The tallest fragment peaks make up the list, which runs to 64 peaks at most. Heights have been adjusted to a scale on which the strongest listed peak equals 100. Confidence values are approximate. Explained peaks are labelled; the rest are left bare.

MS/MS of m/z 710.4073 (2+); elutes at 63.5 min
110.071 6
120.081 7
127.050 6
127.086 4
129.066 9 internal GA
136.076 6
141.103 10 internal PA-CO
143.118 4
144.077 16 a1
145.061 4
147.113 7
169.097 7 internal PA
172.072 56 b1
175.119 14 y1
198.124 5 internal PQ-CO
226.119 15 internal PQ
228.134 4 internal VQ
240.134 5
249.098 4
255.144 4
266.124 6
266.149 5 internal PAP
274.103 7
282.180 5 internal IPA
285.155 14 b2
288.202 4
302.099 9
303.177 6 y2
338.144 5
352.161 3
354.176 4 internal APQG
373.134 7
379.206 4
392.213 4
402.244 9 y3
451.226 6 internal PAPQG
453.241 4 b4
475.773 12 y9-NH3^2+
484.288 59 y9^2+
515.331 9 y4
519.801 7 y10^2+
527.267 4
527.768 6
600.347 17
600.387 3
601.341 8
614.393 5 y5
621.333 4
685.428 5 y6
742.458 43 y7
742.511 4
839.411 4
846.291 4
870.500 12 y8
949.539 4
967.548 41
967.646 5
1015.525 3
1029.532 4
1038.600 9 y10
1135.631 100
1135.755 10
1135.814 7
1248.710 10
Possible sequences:
1. (+43.01)-QIPAPQGAVLVQR: 0.99
Formula: C62H106N20O18
Calculated mass: 1418.7994 Da
Bonds covered: 12 of 12
Observed mass: 1418.800 Da
Order not fixed by the main ion series: none

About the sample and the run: This sample is of Homo sapiens origin. Experimental condition: clinical group: histologically normal; time: fetal; material: placenta; extract: basic reversed-phase peptide fractionation; method: basic reversed-phase fractionation, LTQ Orbitrap Elite; fraction: 11. The enzyme used for digestion was trypsin. Fragmentation mode: HCD.